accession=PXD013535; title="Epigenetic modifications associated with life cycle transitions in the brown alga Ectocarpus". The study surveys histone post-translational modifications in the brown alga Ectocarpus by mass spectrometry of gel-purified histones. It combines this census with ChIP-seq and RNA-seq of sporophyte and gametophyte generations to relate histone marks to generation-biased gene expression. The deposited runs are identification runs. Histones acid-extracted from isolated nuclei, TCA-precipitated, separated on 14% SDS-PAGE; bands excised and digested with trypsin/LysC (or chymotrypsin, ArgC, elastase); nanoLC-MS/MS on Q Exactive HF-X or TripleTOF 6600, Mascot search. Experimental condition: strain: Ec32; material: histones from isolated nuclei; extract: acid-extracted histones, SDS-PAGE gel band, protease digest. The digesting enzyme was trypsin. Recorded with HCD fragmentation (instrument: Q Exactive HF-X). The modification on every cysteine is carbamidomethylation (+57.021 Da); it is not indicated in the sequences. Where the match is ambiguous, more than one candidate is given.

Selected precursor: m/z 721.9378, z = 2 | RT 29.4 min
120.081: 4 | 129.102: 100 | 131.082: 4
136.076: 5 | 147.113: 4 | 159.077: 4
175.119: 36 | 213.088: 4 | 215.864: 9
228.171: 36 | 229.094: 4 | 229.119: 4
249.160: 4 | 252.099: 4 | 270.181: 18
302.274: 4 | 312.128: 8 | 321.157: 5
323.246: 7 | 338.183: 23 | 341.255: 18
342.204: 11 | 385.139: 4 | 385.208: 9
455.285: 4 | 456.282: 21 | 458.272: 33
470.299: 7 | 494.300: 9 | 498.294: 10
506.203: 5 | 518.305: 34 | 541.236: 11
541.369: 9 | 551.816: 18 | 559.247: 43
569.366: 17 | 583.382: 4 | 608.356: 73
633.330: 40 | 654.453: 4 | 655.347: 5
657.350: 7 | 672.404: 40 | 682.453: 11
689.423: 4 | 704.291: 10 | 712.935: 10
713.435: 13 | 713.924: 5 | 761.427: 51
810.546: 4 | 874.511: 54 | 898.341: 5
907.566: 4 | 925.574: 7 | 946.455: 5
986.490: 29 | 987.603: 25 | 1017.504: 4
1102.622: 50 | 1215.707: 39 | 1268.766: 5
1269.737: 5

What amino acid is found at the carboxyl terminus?
Arginine, R.

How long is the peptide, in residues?
The peptide has 12 residues.

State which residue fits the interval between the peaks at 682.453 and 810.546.
The residue mass of lysine (K) is 128.095, which matches the gap of 128.093.

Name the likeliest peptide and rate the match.
VKIDILKDSQKR
Chance of being right: 99%
Lower-ranked matches: nothing close

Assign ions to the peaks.
175.119 [y1]; 518.305 [y4]; 633.330 [y5]; 761.427 [y6]; 874.511 [y7]; 987.603 [y8]; 494.300 [y8 2+]; 1102.622 [y9]; 551.816 [y9 2+]; 1215.707 [y10]; 608.356 [y10 2+]; 672.404 [y11 2+]; 228.171 [b2]; 341.255 [b3]; 456.282 [b4]; 569.366 [b5]; 682.453 [b6]; 810.546 [b7]; 925.574 [b8]; 1268.766 [b11]; 323.246 [b3-H2O]; 907.566 [b8-H2O]; 498.294 [b9-NH3 2+]; 541.369 [a5]; 654.453 [a6]; 712.935 [precursor-H2O 2+]; 229.119 [internal ID]; 342.204 [internal IDI]; 455.285 [internal IDIL]; 470.299 [internal KIDI]; 713.435 [precursor-H2O 2+ M+1]